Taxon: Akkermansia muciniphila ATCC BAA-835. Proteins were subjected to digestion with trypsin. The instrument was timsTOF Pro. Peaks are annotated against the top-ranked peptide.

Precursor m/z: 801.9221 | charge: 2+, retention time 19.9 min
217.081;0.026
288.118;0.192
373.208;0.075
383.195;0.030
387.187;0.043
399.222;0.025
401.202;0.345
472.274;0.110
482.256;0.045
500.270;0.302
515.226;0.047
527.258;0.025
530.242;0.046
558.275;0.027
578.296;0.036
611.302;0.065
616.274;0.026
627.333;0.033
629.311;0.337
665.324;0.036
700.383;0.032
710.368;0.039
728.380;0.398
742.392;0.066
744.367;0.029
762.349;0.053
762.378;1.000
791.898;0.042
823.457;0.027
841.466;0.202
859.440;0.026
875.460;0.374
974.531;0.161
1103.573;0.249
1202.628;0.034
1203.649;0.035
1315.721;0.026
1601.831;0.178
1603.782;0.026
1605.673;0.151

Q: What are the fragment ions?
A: 217.081 (b2), 288.118 (b3), 373.208 (a4), 383.195 (b4-H2O), 399.222 (internal DALV), 401.202 (b4), 472.274 (a5), 482.256 (b5-H2O), 500.270 (b5), 515.226 (internal PSGC[Carbamidomethyl]L), 578.296 (y5), 611.302 (b6-H2O), 616.274 (internal PSGC[Carbamidomethyl]LT), 629.311 (b6), 665.324 (y6), 700.383 (a7), 710.368 (b7-H2O), 728.380 (b7), 742.392 (y14-H2O 2+), 744.367 (y7-H2O), 762.378 (y7), 823.457 (b8-H2O), 841.466 (b8), 875.460 (y8), 974.531 (y9), 1103.573 (y10), 1315.721 (y12)

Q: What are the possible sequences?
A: TDALVEVIPSGC[Carbamidomethyl]LTK
Posterior probability: 0.99
Lower-ranked matches: none